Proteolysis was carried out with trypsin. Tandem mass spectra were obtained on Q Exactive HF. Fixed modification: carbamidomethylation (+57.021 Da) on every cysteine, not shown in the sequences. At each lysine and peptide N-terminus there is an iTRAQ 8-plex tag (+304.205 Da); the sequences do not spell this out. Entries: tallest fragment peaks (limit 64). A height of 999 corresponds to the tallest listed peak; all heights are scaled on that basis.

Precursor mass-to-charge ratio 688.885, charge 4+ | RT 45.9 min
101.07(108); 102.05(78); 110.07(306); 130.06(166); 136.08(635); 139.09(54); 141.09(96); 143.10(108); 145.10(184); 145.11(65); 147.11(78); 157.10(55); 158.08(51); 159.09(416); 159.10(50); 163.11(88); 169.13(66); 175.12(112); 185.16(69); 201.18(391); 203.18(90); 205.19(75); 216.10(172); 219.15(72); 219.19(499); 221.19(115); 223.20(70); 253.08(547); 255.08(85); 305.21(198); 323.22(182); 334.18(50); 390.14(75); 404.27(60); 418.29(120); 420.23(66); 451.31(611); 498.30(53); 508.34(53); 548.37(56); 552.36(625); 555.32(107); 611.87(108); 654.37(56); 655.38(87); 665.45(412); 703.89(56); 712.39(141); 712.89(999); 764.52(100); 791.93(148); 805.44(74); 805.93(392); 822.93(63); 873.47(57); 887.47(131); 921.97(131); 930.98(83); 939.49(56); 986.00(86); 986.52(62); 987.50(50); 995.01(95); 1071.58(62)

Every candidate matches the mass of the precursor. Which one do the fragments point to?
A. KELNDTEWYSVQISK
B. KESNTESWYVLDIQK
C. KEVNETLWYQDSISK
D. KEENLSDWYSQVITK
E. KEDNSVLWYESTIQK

Choice D, KEENLSDWYSQVITK.

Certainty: 99%
What each peak is:
* 101.07 = Imm-Q
* 102.05 = Imm-E
* 136.08 = Imm-Y
* 159.09 = Imm-W
* 216.10 = int(SQ)
* 451.31 = y1
* 498.30 = b3^2
* 552.36 = y2
* 555.32 = b4^2
* 611.87 = b5^2
* 655.38 = b6^2
* 665.45 = y3
* 703.89 = b7-H2O^2
* 712.89 = b7^2
* 764.52 = y4
* 805.93 = b8^2
* 887.47 = b9^2
* 921.97 = b10-H2O^2
* 930.98 = b10^2
* 986.00 = b11-H2O^2
* 995.01 = b11^2